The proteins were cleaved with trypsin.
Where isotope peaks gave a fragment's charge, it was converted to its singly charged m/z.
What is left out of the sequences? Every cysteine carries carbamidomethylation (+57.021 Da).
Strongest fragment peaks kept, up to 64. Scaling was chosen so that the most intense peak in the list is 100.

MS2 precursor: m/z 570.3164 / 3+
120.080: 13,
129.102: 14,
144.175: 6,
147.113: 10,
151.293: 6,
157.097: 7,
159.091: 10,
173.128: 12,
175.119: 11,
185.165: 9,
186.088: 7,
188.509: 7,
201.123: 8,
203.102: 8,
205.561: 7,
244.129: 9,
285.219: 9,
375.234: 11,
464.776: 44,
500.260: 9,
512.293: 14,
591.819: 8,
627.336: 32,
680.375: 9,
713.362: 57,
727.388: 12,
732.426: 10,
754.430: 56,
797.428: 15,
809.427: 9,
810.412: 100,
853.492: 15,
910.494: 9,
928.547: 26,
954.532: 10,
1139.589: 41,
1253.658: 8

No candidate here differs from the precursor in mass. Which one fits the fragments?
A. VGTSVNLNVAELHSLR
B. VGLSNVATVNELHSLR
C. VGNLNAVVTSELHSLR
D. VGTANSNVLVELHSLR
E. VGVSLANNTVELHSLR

E, i.e. VGVSLANNTVELHSLR. Matching b and y ions: 5 for A, 5 for B, 5 for C, 6 for D and 11 for E.

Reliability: 99%
Fragment matches:
ion	m/z
y1	175.12
y3	375.23
y4	512.29
y6	754.43
y7	853.49
y8	954.53
y10²⁺	591.82
y11	1253.66
y11²⁺	627.34
y13²⁺	727.39
b2	157.10
a2	129.10
int GVS	244.13